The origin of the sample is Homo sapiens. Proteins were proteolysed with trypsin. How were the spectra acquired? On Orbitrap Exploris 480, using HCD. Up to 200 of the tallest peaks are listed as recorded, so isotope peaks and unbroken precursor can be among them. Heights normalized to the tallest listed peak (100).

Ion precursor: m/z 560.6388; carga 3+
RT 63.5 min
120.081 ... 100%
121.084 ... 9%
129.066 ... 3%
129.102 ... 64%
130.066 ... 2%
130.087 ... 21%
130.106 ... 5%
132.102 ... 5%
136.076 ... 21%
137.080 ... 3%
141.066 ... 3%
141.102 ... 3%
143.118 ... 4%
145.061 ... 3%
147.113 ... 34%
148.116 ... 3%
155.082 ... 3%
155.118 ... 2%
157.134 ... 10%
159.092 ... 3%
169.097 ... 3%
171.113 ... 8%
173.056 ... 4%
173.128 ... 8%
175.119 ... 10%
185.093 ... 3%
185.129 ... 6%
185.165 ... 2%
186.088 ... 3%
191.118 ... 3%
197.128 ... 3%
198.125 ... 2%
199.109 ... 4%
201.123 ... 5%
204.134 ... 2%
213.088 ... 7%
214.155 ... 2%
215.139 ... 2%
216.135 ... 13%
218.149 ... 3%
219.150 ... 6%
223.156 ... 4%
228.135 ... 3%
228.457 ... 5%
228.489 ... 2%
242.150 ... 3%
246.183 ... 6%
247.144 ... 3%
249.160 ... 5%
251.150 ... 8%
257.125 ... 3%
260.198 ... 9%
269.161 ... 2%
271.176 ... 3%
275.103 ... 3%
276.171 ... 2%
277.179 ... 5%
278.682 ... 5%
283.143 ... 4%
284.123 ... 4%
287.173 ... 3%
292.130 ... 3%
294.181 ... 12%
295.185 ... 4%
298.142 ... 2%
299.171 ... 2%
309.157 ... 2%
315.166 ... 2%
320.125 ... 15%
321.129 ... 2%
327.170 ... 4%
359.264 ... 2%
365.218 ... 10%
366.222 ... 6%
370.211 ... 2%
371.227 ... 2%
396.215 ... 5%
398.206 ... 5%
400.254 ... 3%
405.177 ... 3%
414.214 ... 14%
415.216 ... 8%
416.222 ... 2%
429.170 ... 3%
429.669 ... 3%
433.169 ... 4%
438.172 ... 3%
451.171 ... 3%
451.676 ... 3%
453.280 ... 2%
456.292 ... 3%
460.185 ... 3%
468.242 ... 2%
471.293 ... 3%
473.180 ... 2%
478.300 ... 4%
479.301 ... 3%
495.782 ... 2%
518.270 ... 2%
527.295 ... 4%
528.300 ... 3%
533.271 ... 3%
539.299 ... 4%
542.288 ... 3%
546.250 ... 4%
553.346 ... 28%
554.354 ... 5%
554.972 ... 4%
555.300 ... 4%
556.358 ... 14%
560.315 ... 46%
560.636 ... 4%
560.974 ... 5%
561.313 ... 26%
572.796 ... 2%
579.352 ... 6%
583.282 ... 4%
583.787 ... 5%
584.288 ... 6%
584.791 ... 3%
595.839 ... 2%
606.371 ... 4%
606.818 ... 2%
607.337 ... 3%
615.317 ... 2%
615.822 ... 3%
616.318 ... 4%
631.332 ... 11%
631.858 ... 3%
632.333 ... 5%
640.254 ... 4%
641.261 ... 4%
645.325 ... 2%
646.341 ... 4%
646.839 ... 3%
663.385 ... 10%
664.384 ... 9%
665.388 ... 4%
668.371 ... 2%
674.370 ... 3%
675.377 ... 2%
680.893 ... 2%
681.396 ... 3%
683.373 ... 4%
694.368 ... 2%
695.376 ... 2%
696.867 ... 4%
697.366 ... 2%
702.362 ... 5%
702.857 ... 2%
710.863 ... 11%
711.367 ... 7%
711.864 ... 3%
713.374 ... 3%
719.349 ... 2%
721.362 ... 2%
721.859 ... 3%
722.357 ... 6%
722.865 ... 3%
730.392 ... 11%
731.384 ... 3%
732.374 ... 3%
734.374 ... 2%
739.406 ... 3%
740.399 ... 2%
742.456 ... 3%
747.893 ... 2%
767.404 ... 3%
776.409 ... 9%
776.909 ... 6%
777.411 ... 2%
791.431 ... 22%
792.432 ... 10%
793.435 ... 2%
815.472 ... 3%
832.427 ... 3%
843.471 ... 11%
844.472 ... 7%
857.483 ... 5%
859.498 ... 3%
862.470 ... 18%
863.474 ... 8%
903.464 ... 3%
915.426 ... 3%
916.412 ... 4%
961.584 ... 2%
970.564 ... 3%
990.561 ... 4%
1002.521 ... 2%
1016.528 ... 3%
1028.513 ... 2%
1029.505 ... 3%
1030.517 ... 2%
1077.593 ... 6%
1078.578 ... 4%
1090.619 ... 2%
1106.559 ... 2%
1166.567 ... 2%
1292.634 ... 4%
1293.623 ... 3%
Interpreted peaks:
mz,ion
147.113,y(1)
246.183,y(2)
359.264,y(3)
579.352,y(5)
694.368,y(6)
791.431,y(7)
396.215,y(7)++
862.470,y(8)
990.561,y(9)
495.782,y(9)++
1077.593,y(10)
539.299,y(10)++
595.839,y(11)++
680.893,y(13)++
173.056,b(2)
320.125,b(3)
767.404,b(15)++
129.102,y(1)-H2O
130.087,y(1)-NH3
145.061,a(2)
292.130,a(3)
554.972,p-NH3+++
560.636,p+++
269.161,SKA-H2O internal
284.123,APD internal
287.173,SKA internal
371.227,VALS internal
400.254,ALSK internal
433.169,PDGY internal
645.325,PDGYIV internal
120.081,immonium F
136.076,immonium Y
121.084,immonium F iso1
130.106,y(1)-H2O iso1
137.080,immonium Y iso1
148.116,y(1) iso1
321.129,b(3) iso1
560.974,p+++ iso1
681.396,y(13)++ iso1
695.376,y(6) iso1
792.432,y(7) iso1
793.435,y(7) iso2
863.474,y(8) iso1
Candidate sequences:
  DGFVALSKAPDGYIVK	almost certain, 99%
Molecular formula: C78H122N18O23
Calculated mass: 1678.8930 Da
Mass error: +0.9 ppm
Matched intensity: 37%
Backbone bonds with an ion: 12 of 15
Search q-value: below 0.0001
Protein: ATP-dependent RNA helicase DDX1 (DDX1, Q92499)
Location: 253-268
Precursor neutral mass: 1678.895 Da
Residues the ladder does not order: D1-G2, V4-A5, G12-Y13
Further peaks fit a co-eluting peptide: YLHLFKPGEGSPDMGGAIAFK [z=4] - y(2) 294.181, y(3) 365.218, b(3) 414.214, y(4) 478.300, b(4) 527.295, y(7) 663.385, b(5) 674.370